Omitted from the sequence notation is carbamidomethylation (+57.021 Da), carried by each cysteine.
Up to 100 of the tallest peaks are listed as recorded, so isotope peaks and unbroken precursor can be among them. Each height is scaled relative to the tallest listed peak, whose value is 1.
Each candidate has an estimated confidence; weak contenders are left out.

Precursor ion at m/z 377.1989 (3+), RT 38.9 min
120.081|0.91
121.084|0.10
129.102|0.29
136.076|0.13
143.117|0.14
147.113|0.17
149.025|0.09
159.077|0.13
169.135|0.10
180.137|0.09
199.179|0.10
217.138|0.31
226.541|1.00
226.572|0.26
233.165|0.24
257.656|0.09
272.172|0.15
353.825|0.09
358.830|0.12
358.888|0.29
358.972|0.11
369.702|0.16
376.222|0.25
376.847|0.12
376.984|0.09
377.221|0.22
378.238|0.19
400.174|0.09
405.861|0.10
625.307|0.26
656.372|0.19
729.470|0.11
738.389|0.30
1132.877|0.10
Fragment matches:
mz,ion
272.17,y(2) +PR
625.31,y(5) +SEH
738.39,y(6) +L
369.70,y(6)++
233.17,a(2)
120.08,imm. F
121.08,imm. F M+1
Proposed peptide: FLMLSEHPR
P(correct): 90%
Modified residues: none
Precursor error: -0.1 ppm
Bond coverage: 3 of 8
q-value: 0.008
Residues whose order the peaks leave open: F1-M3, S5-H7, P8-R9

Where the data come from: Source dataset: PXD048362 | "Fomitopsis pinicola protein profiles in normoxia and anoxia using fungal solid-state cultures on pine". This sample is of Fomitopsis pinicola origin. The sample was digested using trypsin. Run on Orbitrap Exploris 480.